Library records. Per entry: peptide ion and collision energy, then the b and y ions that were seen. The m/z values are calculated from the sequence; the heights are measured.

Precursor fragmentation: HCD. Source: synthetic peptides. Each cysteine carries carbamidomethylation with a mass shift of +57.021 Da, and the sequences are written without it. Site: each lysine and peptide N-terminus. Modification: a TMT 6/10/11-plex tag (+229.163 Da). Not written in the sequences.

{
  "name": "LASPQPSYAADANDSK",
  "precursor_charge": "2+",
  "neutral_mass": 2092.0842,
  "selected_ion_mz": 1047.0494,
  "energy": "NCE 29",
  "mz": [343.254, 376.276, 414.291, 463.308, 501.323, 578.335, 684.336, 692.378, 726.435, 763.415, 796.891, 840.407, 878.442, 910.520, 949.479, 1020.516, 1073.583, 1144.620, 1183.579, 1270.611, 1330.684, 1367.664, 1401.721, 1495.723, 1592.775, 1630.791, 1679.807, 1750.844],
  "intensity": [40, 13, 54, 88, 100, 9, 11, 10, 78, 59, 12, 4, 15, 8, 21, 25, 13, 11, 12, 5, 35, 99, 4, 4, 63, 31, 17, 14],
  "assignment": ["b1", "y1", "b2", "y2", "b3", "y3", "y11²⁺", "y4", "b5", "y5", "y13²⁺", "y14²⁺", "y6", "b7", "y7", "y8", "b8", "b9", "y9", "y10", "b11", "y11", "b12", "y12", "y13", "b14", "y14", "y15"]
}

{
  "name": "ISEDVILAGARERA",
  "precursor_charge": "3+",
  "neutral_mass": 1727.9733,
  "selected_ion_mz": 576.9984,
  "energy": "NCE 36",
  "mz": [246.156, 301.672, 330.183, 343.254, 365.701, 375.199, 422.243, 430.286, 478.785, 528.320, 559.329, 585.833, 650.354, 659.358, 674.356, 677.898, 693.870, 730.395, 742.420, 773.424, 843.480, 886.508, 956.564, 999.592],
  "intensity": [15, 2, 8, 17, 7, 5, 6, 4, 5, 68, 11, 10, 4, 13, 100, 6, 31, 12, 14, 82, 9, 36, 3, 5],
  "assignment": ["y2", "y5²⁺", "y6²⁺", "b1", "y7²⁺", "y3", "y8²⁺", "b2", "y9²⁺", "y10²⁺", "b3", "y11²⁺", "y12²⁺", "y6", "b4", "b11²⁺", "y13²⁺", "y7", "b12²⁺", "b5", "y8", "b6", "y9", "b7"]
}

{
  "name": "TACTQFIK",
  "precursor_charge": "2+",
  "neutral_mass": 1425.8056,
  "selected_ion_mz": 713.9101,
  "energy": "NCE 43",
  "mz": [331.218, 376.276, 402.255, 489.360, 562.286, 636.428, 663.333, 764.487, 791.392, 865.534, 938.460, 1025.565, 1051.544, 1096.602],
  "intensity": [73, 100, 47, 37, 37, 27, 26, 6, 47, 7, 21, 3, 6, 4],
  "assignment": ["b1", "y1", "b2", "y2", "b3", "y3", "b4", "y4", "b5", "y5", "b6", "y6", "b7", "y7"]
}

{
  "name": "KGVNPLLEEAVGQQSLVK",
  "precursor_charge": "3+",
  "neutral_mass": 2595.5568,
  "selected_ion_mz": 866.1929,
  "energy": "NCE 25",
  "mz": [376.276, 429.284, 475.344, 534.352, 544.337, 588.428, 590.895, 655.416, 675.460, 719.937, 755.456, 803.519, 804.990, 833.501, 857.561, 897.530, 931.577, 961.559, 988.599, 1005.075, 1005.575, 1061.617, 1087.667, 1111.151, 1158.704, 1180.782, 1287.747, 1416.790, 1509.904],
  "intensity": [32, 3, 23, 19, 3, 13, 23, 26, 32, 52, 100, 23, 84, 32, 3, 29, 13, 29, 58, 13, 10, 10, 16, 16, 6, 3, 3, 6, 3],
  "assignment": ["y1", "b4²⁺", "y2", "b6²⁺", "y8²⁺", "y3", "b7²⁺", "b8²⁺", "y4", "b9²⁺", "b10²⁺", "y5", "b11²⁺", "b12²⁺", "b4", "b13²⁺", "y6", "b14²⁺", "y7", "b15²⁺", "y17²⁺", "b16²⁺", "y8", "b17²⁺", "y9", "b7", "y10", "y11", "b10"]
}

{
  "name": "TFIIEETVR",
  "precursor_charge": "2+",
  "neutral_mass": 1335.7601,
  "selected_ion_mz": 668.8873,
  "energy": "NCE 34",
  "mz": [175.119, 274.187, 331.218, 375.235, 478.286, 504.278, 591.370, 633.320, 704.454, 746.404, 833.497, 859.488, 962.540, 1006.557, 1063.587, 1162.656],
  "intensity": [100, 11, 54, 49, 37, 49, 58, 13, 46, 22, 38, 16, 27, 25, 17, 6],
  "assignment": ["y1", "y2", "b1", "y3", "b2", "y4", "b3", "y5", "b4", "y6", "b5", "y7", "b6", "y8", "b7", "b8"]
}

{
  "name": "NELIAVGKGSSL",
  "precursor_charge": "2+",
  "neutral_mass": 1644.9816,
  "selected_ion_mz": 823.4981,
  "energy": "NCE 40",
  "mz": [344.213, 473.256, 586.340, 642.408, 670.919, 699.424, 714.435, 720.445, 757.951, 770.461, 777.467, 869.529, 876.535, 926.551, 947.572, 1060.656, 1173.740, 1302.783],
  "intensity": [40, 100, 76, 7, 3, 50, 2, 8, 2, 45, 32, 13, 15, 4, 20, 9, 3, 1],
  "assignment": ["b1", "b2", "b3", "b8²⁺", "b9²⁺", "b4", "b10²⁺", "y5", "b11²⁺", "b5", "y6", "b6", "y7", "b7", "y8", "y9", "y10", "y11"]
}

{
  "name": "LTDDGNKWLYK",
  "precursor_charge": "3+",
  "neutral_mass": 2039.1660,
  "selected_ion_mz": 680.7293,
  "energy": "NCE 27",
  "mz": [343.254, 376.276, 444.302, 539.339, 559.329, 598.384, 601.843, 652.423, 655.405, 674.356, 683.916, 694.882, 741.429, 751.424, 798.943, 832.956, 838.502, 849.467, 1202.678],
  "intensity": [16, 29, 6, 20, 30, 6, 23, 16, 6, 52, 100, 27, 42, 18, 8, 11, 8, 17, 8],
  "assignment": ["b1", "y1", "b2", "y2", "b3", "y5²⁺", "b7²⁺", "y3", "y6²⁺", "b4", "y7²⁺", "b8²⁺", "y8²⁺", "b9²⁺", "y9²⁺", "b10²⁺", "y4", "y10²⁺", "b7"]
}

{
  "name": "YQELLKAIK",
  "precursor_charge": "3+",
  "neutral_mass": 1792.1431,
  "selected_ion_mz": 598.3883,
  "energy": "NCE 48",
  "mz": [376.276, 393.234, 459.331, 489.360, 515.873, 521.292, 560.397, 572.415, 617.384, 636.936, 650.335, 652.903, 700.966, 709.445, 763.419, 876.503, 917.655, 1030.739],
  "intensity": [100, 59, 7, 39, 7, 38, 50, 9, 21, 4, 74, 8, 5, 2, 42, 23, 6, 2],
  "assignment": ["y1", "b1", "y4²⁺", "y2", "y5²⁺", "b2", "y3", "y6²⁺", "b6²⁺", "y7²⁺", "b3", "b7²⁺", "y8²⁺", "b8²⁺", "b4", "b5", "y4", "y5"]
}

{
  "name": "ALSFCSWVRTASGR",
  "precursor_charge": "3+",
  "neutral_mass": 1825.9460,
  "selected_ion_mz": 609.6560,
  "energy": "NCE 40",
  "mz": [175.119, 232.140, 301.207, 319.172, 324.183, 373.717, 390.210, 414.291, 466.757, 491.257, 501.323, 510.273, 648.392, 663.822, 668.855, 707.338, 719.379, 754.898, 763.880, 798.414, 808.422, 826.924, 895.455, 932.506, 1019.538, 1081.534, 1179.569, 1180.602],
  "intensity": [77, 9, 62, 13, 5, 5, 26, 42, 8, 60, 100, 7, 52, 10, 7, 23, 3, 8, 28, 10, 40, 24, 49, 3, 3, 7, 5, 6],
  "assignment": ["y1", "y2", "b1", "y3", "y6²⁺", "y7²⁺", "y4", "b2", "y8²⁺", "y5", "b3", "y9²⁺", "b4", "y11²⁺", "b9²⁺", "y12²⁺", "b10²⁺", "b11²⁺", "y13²⁺", "b12²⁺", "b5", "b13²⁺", "b6", "y8", "y9", "b7", "y10", "b8"]
}

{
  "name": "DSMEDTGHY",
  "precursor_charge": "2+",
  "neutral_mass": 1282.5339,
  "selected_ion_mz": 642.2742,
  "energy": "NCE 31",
  "mz": [182.081, 319.140, 345.197, 376.162, 432.229, 477.209, 551.737, 563.270, 592.236, 692.312, 807.339, 908.387, 939.351, 965.408],
  "intensity": [1, 23, 5, 7, 3, 13, 25, 7, 3, 11, 53, 19, 2, 100],
  "assignment": ["y1", "y2", "b1", "y3", "b2", "y4", "b8²⁺", "b3", "y5", "b4", "b5", "b6", "y8", "b7"]
}

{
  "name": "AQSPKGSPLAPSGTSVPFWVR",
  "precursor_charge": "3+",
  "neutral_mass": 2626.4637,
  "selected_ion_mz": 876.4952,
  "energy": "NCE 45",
  "mz": [175.119, 274.187, 301.207, 429.266, 460.267, 485.808, 514.319, 516.298, 557.835, 606.361, 607.335, 613.351, 662.903, 698.422, 704.388, 803.456, 818.975, 869.499, 890.488, 970.609, 991.536, 1027.630, 1048.557, 1114.662, 1135.589, 1232.642, 1303.679, 1324.799, 1395.836, 1416.763, 1513.816, 1600.848, 1657.870],
  "intensity": [100, 14, 87, 86, 17, 20, 28, 76, 74, 19, 6, 4, 55, 46, 73, 15, 4, 10, 20, 8, 8, 12, 24, 13, 32, 77, 24, 8, 5, 8, 19, 5, 8],
  "assignment": ["y1", "y2", "b1", "b2", "y3", "b5²⁺", "b6²⁺", "b3", "b7²⁺", "b8²⁺", "y4", "b4", "b9²⁺", "b10²⁺", "y5", "y6", "b13²⁺", "b14²⁺", "y7", "b5", "y8", "b6", "y9", "b7", "y10", "y11", "y12", "b9", "b10", "y13", "y14", "y15", "y16"]
}

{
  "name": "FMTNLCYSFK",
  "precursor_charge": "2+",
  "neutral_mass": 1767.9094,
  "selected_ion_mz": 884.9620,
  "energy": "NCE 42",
  "mz": [376.276, 377.239, 508.279, 523.344, 609.327, 610.376, 723.370, 773.440, 836.454, 933.470, 996.484, 1046.554, 1159.548, 1160.597, 1246.580, 1261.645, 1392.685],
  "intensity": [56, 100, 47, 28, 29, 34, 52, 16, 21, 13, 15, 6, 4, 4, 2, 3, 2],
  "assignment": ["y1", "b1", "b2", "y2", "b3", "y3", "b4", "y4", "b5", "y5", "b6", "y6", "b7", "y7", "b8", "y8", "y9"]
}

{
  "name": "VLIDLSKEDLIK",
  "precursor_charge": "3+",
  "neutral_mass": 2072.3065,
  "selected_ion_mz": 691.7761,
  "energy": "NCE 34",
  "mz": [329.239, 376.276, 442.323, 489.360, 555.407, 602.444, 614.407, 645.905, 670.434, 678.929, 702.447, 717.471, 736.442, 759.961, 792.984, 816.503, 849.526, 873.045],
  "intensity": [73, 64, 45, 18, 18, 73, 27, 18, 55, 18, 100, 9, 91, 18, 18, 18, 9, 36],
  "assignment": ["b1", "y1", "b2", "y2", "b3", "y3", "b7²⁺", "y7²⁺", "b4", "b8²⁺", "y8²⁺", "y4", "b9²⁺", "y9²⁺", "b10²⁺", "y10²⁺", "b11²⁺", "y11²⁺"]
}

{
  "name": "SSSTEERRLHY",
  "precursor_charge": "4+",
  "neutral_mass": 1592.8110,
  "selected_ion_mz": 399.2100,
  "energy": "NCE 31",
  "mz": [182.081, 248.814, 291.828, 317.202, 319.140, 368.525, 372.717, 388.205, 397.535, 404.234, 425.900, 432.224, 437.238, 471.586, 491.266, 501.759, 552.283, 581.804, 592.314, 595.799, 638.346, 639.315, 721.357, 850.399],
  "intensity": [37, 7, 12, 71, 12, 5, 20, 13, 5, 74, 7, 6, 34, 41, 35, 49, 100, 6, 9, 47, 15, 13, 12, 11],
  "assignment": ["y1", "y5³⁺", "y6³⁺", "b1", "y2", "y8³⁺", "y5²⁺", "b8³⁺", "y9³⁺", "b2", "b9³⁺", "y3", "y6²⁺", "b10³⁺", "b3", "y7²⁺", "y8²⁺", "b8²⁺", "b4", "y9²⁺", "b9²⁺", "y10²⁺", "b5", "b6"]
}